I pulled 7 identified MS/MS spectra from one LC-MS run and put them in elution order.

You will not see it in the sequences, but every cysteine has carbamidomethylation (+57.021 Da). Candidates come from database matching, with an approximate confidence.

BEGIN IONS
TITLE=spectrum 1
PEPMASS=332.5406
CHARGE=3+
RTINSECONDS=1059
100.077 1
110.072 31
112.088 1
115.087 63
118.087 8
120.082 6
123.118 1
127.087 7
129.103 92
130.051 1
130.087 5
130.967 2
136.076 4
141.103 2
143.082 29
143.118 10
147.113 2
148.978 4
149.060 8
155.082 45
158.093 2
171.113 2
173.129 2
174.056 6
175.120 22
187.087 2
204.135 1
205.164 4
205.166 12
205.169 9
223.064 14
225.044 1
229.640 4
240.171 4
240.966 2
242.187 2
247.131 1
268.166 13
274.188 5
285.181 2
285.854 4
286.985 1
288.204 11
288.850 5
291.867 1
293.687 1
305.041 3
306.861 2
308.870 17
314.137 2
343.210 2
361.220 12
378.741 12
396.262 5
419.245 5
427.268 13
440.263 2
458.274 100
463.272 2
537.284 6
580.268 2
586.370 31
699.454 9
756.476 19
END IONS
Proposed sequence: AAPGIKPSVR
Chance of being right: 99%
Alternatives: none close
From protein: Methylcytosine dioxygenase TET3 (TET3, O43151)
Location: 595-604
Species: Homo sapiens
Assigned peaks: y4 = 458.274; a2 = 115.087; int(PG) = 155.082; y5 = 586.370; b2 = 143.082; y1 = 175.120; y7 = 756.476; int(PGI) = 268.166; y8^2 = 427.268; y3 = 361.220; y7^2 = 378.741; int(GI-CO) = 143.118; y6 = 699.454; int(PG-CO) = 127.087; int(PGIK) = 396.262; y2 = 274.188; y4^2 = 229.640; int(GI) = 171.113; int(IK) = 242.187; y8^3 = 285.181; y3-H2O = 343.210; y4-H2O = 440.263; y1-NH3 = 158.093; imm. R-NH3 = 112.088; y5^2 = 293.687

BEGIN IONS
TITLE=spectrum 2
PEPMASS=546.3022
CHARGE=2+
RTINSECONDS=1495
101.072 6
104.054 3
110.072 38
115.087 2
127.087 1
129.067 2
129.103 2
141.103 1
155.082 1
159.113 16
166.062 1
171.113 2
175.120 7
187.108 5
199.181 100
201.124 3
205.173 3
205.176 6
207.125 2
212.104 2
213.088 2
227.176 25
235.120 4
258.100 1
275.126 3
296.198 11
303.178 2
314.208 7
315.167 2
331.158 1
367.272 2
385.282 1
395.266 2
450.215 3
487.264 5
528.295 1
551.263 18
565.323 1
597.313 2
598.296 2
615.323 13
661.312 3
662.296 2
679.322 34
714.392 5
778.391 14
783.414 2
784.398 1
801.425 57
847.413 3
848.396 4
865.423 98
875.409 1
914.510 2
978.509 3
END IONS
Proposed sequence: LISVQTM[+15.9949]QR
Chance of being right: 99%
Alternatives: none close
From protein: E3 ubiquitin-protein ligase TRIM33 (TRIM33, Q9UPN9)
Location: 569-577
Species: Homo sapiens
Assigned peaks: a2 = 199.181; y7 = 865.423; y7-CH4SO = 801.425; y5 = 679.322; b2 = 227.176; y4 = 551.263; int(SV-CO) = 159.113; y6 = 778.391; y5-CH4SO = 615.323; b3-H2O = 296.198; b3 = 314.208; y1 = 175.120; imm. Q = 101.072; int(SV) = 187.108; y4-CH4SO = 487.264; y6-CH4SO = 714.392; y7-NH3 = 848.396; y3 = 450.215; y7-H2O = 847.413; imm. M = 104.054; y8 = 978.509; int(IS) = 201.124; y5-H2O = 661.312; y5-NH3 = 662.296; b4-H2O = 395.266; y8-CH4SO = 914.510; y2 = 303.178; int(SVQ) = 315.167; y5-H2O^2 = 331.158

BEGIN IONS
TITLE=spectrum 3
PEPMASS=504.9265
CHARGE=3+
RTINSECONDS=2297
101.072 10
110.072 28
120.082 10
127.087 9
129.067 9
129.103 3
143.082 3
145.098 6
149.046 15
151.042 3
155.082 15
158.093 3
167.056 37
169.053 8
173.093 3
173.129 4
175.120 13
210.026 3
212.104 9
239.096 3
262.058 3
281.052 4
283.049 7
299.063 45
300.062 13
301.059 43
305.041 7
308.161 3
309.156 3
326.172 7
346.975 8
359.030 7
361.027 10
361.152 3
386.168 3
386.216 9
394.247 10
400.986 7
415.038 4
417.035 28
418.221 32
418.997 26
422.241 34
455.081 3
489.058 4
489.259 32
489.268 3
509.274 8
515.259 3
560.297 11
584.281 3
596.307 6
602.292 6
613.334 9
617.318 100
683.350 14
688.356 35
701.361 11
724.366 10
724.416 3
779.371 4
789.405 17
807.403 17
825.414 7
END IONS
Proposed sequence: PGPGLSSQTAGAAGWR
Chance of being right: 99%
Alternatives: none close
From protein: Coilin (COIL, P38432)
Location: 353-368
Species: Homo sapiens
Assigned peaks: y6 = 617.318; y7 = 688.356; b5 = 422.241; y3 = 418.221; y4 = 489.259; y8 = 789.405; b9-H2O = 807.403; b2 = 155.082; y1 = 175.120; y5 = 560.297; a5 = 394.247; imm. Q = 101.072; b8 = 724.366; int(AG) = 129.067; a2 = 127.087; int(GPG) = 212.104; b6 = 509.274; b9 = 825.414; int(TA-CO) = 145.098; b7 = 596.307; b4 = 309.156; int(AA) = 143.082; int(TA) = 173.093; y1-NH3 = 158.093

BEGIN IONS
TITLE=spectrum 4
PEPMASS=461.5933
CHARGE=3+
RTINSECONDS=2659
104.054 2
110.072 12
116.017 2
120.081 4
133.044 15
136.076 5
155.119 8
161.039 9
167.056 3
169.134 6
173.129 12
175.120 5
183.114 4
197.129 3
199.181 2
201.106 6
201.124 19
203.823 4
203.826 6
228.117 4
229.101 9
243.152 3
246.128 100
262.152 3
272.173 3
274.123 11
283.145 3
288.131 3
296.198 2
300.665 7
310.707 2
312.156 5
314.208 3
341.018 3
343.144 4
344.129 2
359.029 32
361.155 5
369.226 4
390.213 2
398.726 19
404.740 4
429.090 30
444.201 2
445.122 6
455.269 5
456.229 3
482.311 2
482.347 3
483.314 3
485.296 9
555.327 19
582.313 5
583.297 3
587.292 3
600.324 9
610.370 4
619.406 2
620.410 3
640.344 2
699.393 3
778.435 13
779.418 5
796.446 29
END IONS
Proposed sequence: CISLIPVN[+0.9840]GRPR
Chance of being right: 99%
Alternatives: none close
From protein: Zinc finger E-box-binding homeobox 1 (ZEB1, P37275)
Location: 292-303
Species: Homo sapiens
Assigned peaks: a2 = 246.128; y7 = 796.446; int(IS) = 201.124; y7^2 = 398.726; y10^2 = 555.327; a1 = 133.044; int(IS-CO) = 173.129; b2 = 274.123; y5 = 600.324; y4 = 485.296; y5^2 = 300.665; int(PV-CO) = 169.134; y1 = 175.120; b3 = 361.155; y8^2 = 455.269; y7-NH3 = 779.418; int(PVN[+0.9840]) = 312.156; int(IS-H2O) = 183.114; b3-H2O = 343.144; y5-NH3 = 583.297; y4^2 = 243.152; y2 = 272.173; int(PV) = 197.129; y6 = 699.393; int(ISL) = 314.208; b4-H2O = 456.229; int(ISL-H2O) = 296.198; y7-NH3^2 = 390.213

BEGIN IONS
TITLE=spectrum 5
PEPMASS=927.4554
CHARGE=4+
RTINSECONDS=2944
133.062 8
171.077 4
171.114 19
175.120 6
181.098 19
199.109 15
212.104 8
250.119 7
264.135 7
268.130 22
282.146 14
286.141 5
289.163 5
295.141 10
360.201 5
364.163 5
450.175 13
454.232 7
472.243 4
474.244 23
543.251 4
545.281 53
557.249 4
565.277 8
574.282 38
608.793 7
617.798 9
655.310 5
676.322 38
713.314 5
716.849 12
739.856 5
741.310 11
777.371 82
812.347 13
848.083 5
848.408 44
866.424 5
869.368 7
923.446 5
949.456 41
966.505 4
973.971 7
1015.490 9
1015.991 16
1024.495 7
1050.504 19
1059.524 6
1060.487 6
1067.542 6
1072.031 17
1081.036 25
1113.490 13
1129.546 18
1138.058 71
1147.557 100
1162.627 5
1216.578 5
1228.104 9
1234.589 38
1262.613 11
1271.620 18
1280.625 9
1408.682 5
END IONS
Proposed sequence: [-17.0265]-QHSNPGHAGPFPVVSVHNTTINPTSPTTATMANANR
Chance of being right: 99%
Alternatives: none close
From protein: E3 ubiquitin-protein ligase TRIM33 (TRIM33, Q9UPN9)
Location: 620-655
Species: Homo sapiens
Assigned peaks: y11 = 1147.557; y7 = 777.371; b22^2 = 1138.058; y5 = 545.281; y8 = 848.408; y9 = 949.456; y11^2 = 574.282; y6 = 676.322; y12 = 1234.589; b21^2 = 1081.036; y4 = 474.244; int(PTS-H2O) = 268.130; int(PT-CO) = 171.114; y10 = 1050.504; int(PT-H2O) = 181.098; b25-H2O^2 = 1271.620; y11-H2O = 1129.546; b21-H2O^2 = 1072.031; b20-H2O^2 isotope = 1015.991; int(PT) = 199.109; b4 = 450.175; b8 = 812.347; b11 = 1113.490; y14^2 = 716.849; b7 = 741.310; b25^2 = 1280.625; b24-H2O^2 = 1228.104; b20-H2O^2 = 1015.490; y12^2 = 617.798; y11-H2O^2 = 565.277; int(NP) = 212.104; y12-H2O^2 = 608.793; b19^2 = 973.971; b20^2 = 1024.495; b9 = 869.368; y1 = 175.120; y3 = 360.201; y2 = 289.163; int(PTS) = 286.141; b17^2 = 866.424; b14 = 1408.682; a7 = 713.314; b13^2 = 655.310; b18^2 = 923.446; y12-H2O = 1216.578; int(PTTAT) = 472.243; b11^2 = 557.249

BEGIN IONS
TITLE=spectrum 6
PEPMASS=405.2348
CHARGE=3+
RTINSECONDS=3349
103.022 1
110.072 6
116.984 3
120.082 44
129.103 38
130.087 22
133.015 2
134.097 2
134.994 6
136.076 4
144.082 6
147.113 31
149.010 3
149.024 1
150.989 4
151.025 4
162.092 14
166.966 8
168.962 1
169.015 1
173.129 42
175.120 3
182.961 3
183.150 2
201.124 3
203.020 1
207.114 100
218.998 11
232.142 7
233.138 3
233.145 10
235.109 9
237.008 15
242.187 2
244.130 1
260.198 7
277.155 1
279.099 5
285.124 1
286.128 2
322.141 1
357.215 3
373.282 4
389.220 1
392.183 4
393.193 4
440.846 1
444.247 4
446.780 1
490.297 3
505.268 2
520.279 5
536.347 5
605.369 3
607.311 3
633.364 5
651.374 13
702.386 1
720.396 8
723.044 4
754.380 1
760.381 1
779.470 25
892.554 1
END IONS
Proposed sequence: SFSLKDYLIK
Chance of being right: 99%
Alternatives: none close
From protein: Zinc finger and BTB domain-containing protein 20 (ZBTB20, Q9HC78)
Location: 614-623
Species: Homo sapiens
Assigned peaks: a2 = 207.114; imm. F = 120.082; int(SL-CO) = 173.129; y1-H2O = 129.103; y1 = 147.113; y6 = 779.470; y1-NH3 = 130.087; y5 = 651.374; b2 = 235.109; y2 = 260.198; y5-H2O = 633.364; int(DY) = 279.099; y4 = 536.347; int(LKDY) = 520.279; int(DYL) = 392.183; imm. Y = 136.076; int(SLKD) = 444.247; y3 = 373.282; int(SL) = 201.124; int(LKD) = 357.215; y8^2 = 490.297; y2-H2O = 242.187; int(DYLI) = 505.268; int(KD) = 244.130; int(YL) = 277.155; b3 = 322.141; y7 = 892.554; y7^2 = 446.780

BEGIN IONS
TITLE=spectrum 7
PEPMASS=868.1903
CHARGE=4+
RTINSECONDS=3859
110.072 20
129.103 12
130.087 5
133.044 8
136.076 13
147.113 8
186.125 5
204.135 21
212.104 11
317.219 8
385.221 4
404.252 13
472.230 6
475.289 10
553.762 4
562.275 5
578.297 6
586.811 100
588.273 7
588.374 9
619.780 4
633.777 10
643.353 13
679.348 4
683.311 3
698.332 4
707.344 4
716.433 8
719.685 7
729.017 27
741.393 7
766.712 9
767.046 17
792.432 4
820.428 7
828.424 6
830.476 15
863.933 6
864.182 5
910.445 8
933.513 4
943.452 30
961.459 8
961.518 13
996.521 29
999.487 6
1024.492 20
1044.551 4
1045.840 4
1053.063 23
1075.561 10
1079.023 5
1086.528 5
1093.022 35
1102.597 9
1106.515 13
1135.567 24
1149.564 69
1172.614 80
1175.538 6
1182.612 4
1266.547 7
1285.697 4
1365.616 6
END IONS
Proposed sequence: VERENLSDYCVLGQRPMHLPNMNQLASLGK
Chance of being right: 99%
Alternatives: none close
From protein: DNA-binding protein SATB2 (SATB2, Q9UPW6)
Location: 237-266
Species: Homo sapiens
Assigned peaks: y11^2 = 586.811; y11 = 1172.614; b19^2 = 1149.564; b18^2 = 1093.022; b8 = 943.452; y18^2 = 996.521; b18^3 = 729.017; y19^2 = 1053.063; y2 = 204.135; b17^2 = 1024.492; imm. H = 110.072; b19^3 isotope = 767.046; y8 = 830.476; y4 = 404.252; b9 = 1106.515; y12^2 = 643.353; imm. Y = 136.076; y9 = 961.518; y1-H2O = 129.103; int(PN) = 212.104; y10 = 1075.561; y5 = 475.289; b10^2 = 633.777; y20^2 = 1102.597; y6 = 588.374; b19^3 = 766.712; imm. C(cam) = 133.044; b24^3 = 961.459; y7 = 716.433; y1 = 147.113; y3 = 317.219; b15^2 = 910.445; b6 = 741.393; b10 = 1266.547; precursor-NH3^4 = 863.933; b11 = 1365.616; y11-NH3^2 = 578.297; b8^2 = 472.230; b7 = 828.424; y1-NH3 = 130.087; precursor-NH3^4 isotope = 864.182; y2-H2O = 186.125; y21^2 = 1182.612; y19-NH3^2 = 1044.551; int(PNMNQL) = 698.332; y12 = 1285.697; b3 = 385.221; b9^2 = 553.762; b11^2 = 683.311

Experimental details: Species of origin: Homo sapiens. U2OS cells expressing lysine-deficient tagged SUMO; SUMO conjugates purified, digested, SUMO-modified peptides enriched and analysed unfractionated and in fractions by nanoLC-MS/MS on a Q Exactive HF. Experimental condition: strain: U2OS; material: cells; method: Q Exactive HF; fraction: F3. Proteins were digested with trypsin. The technique used to fragment the peptides was HCD.